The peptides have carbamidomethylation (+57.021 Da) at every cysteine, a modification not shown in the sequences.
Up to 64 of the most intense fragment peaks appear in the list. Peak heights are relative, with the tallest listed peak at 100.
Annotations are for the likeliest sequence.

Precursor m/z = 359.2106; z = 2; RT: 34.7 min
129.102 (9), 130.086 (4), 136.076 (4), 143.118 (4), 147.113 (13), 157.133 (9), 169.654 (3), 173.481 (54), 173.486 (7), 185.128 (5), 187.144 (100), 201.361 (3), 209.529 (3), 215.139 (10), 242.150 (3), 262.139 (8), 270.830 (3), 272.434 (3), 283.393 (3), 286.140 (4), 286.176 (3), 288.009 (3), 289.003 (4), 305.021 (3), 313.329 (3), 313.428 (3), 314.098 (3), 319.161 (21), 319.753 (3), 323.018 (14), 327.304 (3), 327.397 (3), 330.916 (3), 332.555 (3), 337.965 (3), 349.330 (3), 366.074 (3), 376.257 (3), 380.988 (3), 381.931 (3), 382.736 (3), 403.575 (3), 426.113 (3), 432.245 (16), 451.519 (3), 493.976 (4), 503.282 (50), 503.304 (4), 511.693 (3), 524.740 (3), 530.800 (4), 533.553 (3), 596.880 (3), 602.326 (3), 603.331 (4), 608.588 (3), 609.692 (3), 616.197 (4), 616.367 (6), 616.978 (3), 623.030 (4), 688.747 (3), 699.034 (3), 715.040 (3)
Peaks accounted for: y1 +K = 147.113 | y2 +D = 262.139 | y3 +G = 319.161 | y4 +L = 432.245 | y5 +A = 503.282 | y6 +L = 616.367 | b2 +TL = 215.139 | b3 +A = 286.176 | y1-H2O = 129.102 | y1-NH3 = 130.086 | a2 = 187.144 | int(LA-CO) = 157.133 | int(LA) = 185.128 | int(ALG) = 242.150 | int(LGD) = 286.140
Plausible peptides: {"TLALGDK": "99%"}
Modified residues: none; Formula: C31H56N8O11; Precursor error: -0.3 ppm; Explained intensity: 54%; Bonds covered: 6 of 6; From protein: Eukaryotic translation initiation factor 3 subunit F (CHLRE_16g654500v5, A0A2K3CT30); Residues: 142-148; Organism: Chlamydomonas reinhardtii; Precursor neutral mass: 716.407 Da

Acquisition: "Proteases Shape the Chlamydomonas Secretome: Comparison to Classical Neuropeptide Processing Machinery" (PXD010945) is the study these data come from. Sample from Chlamydomonas reinhardtii. The sample: material: soluble secretome of mating gametes; extract: SDS-PAGE gel slice, tryptic digest. The peptides come from proteins digested with trypsin. MS2 spectra: HCD, acquired on Orbitrap Fusion.